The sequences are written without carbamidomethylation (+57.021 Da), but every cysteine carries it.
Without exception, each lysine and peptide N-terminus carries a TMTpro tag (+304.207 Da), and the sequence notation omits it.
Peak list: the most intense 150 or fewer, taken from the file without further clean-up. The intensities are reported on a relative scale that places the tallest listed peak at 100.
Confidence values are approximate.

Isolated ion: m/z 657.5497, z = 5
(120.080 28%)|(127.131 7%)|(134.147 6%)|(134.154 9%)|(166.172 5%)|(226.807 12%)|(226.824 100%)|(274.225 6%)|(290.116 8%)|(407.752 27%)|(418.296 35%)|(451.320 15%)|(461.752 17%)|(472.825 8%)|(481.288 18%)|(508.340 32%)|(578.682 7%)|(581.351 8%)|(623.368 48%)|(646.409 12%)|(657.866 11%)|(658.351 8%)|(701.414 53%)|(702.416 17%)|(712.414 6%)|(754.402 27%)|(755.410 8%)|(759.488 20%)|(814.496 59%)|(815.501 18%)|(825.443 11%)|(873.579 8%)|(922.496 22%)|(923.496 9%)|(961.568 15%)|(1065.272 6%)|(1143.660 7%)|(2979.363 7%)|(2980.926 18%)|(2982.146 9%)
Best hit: LPGELFISMAPDVGTSTNLNPAMDGK (0.90)
Modifications: only the fixed ones
Precursor mass error: -0.1 ppm
Share of listed intensity explained: 60%
Bonds covered: 10 of 25
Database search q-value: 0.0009
Neutral mass: 3282.712 Da
Residues the ladder does not order: P2-E4, I7-N20
Assignments:
* 451.32 = y1
* 508.34 = y2
* 623.37 = y3
* 754.40 = y4
* 825.44 = y5
* 922.50 = y6
* 461.75 = y6^2+
* 418.30 = b1
* 701.41 = b4
* 814.50 = b5
* 961.57 = b6
* 1143.66 = b8-18
* 290.12 = internal SMA
* 120.08 = imm(F)
* 127.13 = tag reporter
* 134.15 = tag reporter
* 134.15 = tag reporter
* 702.42 = b4 isotope
* 755.41 = y4 isotope
* 815.50 = b5 isotope
* 923.50 = y6 isotope

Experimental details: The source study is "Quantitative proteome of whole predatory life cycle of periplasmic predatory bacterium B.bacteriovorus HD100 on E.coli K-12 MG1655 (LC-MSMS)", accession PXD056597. The sample was sourced from Bdellovibrio bacteriovorus HD100. The peptides come from proteins digested with trypsin. MS instrument: Orbitrap Fusion Lumos.